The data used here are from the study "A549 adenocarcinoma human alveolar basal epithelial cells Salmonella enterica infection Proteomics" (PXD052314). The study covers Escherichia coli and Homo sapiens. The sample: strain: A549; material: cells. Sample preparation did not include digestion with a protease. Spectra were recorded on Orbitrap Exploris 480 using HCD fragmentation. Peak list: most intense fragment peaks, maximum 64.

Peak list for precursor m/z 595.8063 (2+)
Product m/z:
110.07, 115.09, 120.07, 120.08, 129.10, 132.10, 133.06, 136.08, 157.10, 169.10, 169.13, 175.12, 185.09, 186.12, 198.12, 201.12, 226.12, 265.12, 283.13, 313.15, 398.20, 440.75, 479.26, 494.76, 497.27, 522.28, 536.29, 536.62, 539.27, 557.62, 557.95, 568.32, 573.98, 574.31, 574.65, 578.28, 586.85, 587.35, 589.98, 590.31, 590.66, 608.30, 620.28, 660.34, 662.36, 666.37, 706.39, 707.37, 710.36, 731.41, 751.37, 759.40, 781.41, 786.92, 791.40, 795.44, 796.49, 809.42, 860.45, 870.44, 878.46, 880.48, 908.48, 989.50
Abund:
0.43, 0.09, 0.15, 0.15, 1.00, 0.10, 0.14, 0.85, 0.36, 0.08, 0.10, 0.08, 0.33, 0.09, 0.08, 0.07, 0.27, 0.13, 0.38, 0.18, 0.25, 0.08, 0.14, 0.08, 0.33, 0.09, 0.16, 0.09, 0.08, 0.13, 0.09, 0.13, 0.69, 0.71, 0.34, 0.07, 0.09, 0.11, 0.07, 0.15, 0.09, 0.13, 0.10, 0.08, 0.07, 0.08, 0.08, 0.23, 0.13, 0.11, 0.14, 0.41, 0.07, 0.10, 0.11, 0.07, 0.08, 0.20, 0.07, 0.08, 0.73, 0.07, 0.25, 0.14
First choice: SPQPDGKVVYT (confidence 0.99)
Precursor mass error: +0.1 ppm; Matched intensity: 37%; Observed mass: 1189.598 Da; Order not fixed by the main ion series: S1-P2, D5-V8
Fragment matches: y1+ (120.07), y2+ (283.13), y7+ (781.41), y8+ (878.46), b2+ (185.09), b3+ (313.15), b8+ (809.42), b9+ (908.48), y2-H2O+ (265.12), y8-H2O+ (860.45), y9-NH3+ (989.50), y9-H2O++ (494.76), b8-H2O+ (791.40), a2+ (157.10), internal PDGK (398.20), internal PDGKV (497.27), imm(Y) (136.08)